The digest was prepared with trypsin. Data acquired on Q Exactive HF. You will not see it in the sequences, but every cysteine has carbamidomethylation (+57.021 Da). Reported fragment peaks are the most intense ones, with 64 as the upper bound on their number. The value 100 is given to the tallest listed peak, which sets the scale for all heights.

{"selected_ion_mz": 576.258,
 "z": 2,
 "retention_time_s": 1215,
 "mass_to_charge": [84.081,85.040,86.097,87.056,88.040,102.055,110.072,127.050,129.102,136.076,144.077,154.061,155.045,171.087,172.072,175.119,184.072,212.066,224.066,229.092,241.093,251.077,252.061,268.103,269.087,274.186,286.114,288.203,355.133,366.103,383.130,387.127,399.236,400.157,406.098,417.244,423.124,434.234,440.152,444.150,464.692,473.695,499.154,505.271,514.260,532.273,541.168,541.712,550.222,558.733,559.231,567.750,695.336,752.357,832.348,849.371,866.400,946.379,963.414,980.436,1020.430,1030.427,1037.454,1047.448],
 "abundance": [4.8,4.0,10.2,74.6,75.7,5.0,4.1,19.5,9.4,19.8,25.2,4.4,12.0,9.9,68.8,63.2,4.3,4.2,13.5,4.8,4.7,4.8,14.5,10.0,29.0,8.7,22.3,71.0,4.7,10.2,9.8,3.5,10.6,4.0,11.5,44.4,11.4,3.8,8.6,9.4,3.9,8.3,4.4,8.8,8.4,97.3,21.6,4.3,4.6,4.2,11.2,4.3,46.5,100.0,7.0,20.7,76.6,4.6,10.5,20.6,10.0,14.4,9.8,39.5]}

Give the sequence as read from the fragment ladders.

At charge 2+, a precursor m/z of 576.258 gives a neutral mass of 1150.501 Da.

y ladder, read from the C-terminal end, beginning with water plus a proton (19.018):
y1 175.119: +156.101 = R
y2 288.203: +113.084 = L/I
y3 417.244: +129.041 = E
y4 532.273: +115.029 = D
y5 695.336: +163.063 = Y
y6 752.357: +57.021 = G
y7 866.400: +114.043 = N
y8 980.436: +114.036 = N
Going from the last y ion to the whole peptide (MH+): 171.07 = a mass that would fit G + N

Series: b; read from: N-terminus; start: a proton (1.007):
b2 172.072: +171.065 = a mass that would fit G + N
b3 286.114: +114.042 = N
b4 400.157: +114.043 = N

So far the sequence reads (171.065 Da)NNGYDELR, with masses in place of the unread parts. L = Leu or Ile.

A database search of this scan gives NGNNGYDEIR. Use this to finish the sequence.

The gap of 171.065 is NG, calculated 171.064.
The whole peptide comes to 1150.500 Da, against 1150.501 measured.

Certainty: very high
Assignments: 86.097 immonium L/I | 87.056 a1 | 88.040 immonium D | 102.055 immonium E | 136.076 immonium Y | 144.077 a2 | 154.061 b2-H2O | 155.045 b2-NH3 | 172.072 b2 | 175.119 y1 | 229.092 internal NN | 268.103 b3-H2O | 269.087 b3-NH3 | 286.114 b3 | 288.203 y2 | 383.130 b4-NH3 | 399.236 y3-H2O | 400.157 b4 | 417.244 y3 | 440.152 b5-NH3 | 514.260 y4-H2O | 532.273 y4 | 567.750 prec-NH3++ | 695.336 y5 | 752.357 y6 | 849.371 y7-NH3 | 866.400 y7 | 963.414 y8-NH3 | 980.436 y8 | 1020.430 y9-NH3